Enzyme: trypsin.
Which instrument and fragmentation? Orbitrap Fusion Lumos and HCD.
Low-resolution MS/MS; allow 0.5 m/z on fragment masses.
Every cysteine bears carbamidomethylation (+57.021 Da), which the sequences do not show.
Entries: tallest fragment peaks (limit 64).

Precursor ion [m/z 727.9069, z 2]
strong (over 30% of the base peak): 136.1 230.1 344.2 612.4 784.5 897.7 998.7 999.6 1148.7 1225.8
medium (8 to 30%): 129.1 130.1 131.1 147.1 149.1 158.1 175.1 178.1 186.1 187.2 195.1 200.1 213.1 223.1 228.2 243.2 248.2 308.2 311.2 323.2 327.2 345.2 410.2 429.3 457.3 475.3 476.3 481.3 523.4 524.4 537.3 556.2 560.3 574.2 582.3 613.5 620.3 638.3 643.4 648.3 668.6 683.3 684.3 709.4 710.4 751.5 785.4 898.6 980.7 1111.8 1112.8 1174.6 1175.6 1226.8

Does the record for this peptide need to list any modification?
Nope.

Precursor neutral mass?
1453.799 Da, from (m/z − 1.00728) × 2.

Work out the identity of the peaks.
y1 +K at 147.1; y2 +T at 248.2; y5 +GGL at 475.3; y6 +H at 612.4; y7 +A at 683.3; y8 +T at 784.5; y9 +I at 897.7; y10 +T at 998.7; y11 +I at 1111.8; y12 +N at 1225.8; b2 +TQ at 230.1; b3 +N at 344.2; b4 +I at 457.3; y1-H2O at 129.1; b2-NH3 at 213.1; b3-NH3 at 327.2; a4 at 429.3; a6 at 643.4; b9 or y10-H2O at 980.7; y5 isotope at 476.3; y7 isotope at 684.3; y8 isotope at 785.4; y9 isotope at 898.6; y10 isotope at 999.6; y11 isotope at 1112.8; y12 isotope at 1226.8

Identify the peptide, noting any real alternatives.
TQNITITAHGGLTK
Match confidence: 0.99

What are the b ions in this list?
b2, b3 and b4.

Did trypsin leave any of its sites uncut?
Missed sites: 0.

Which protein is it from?
Heat shock 70 kDa protein, mitochondrial, putative (Tb06.4F7.750, Q585X3), residues 516 to 529.

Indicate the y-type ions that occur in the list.
y1, y2, y5, y6, y7, y8, y9, y10, y11 and y12.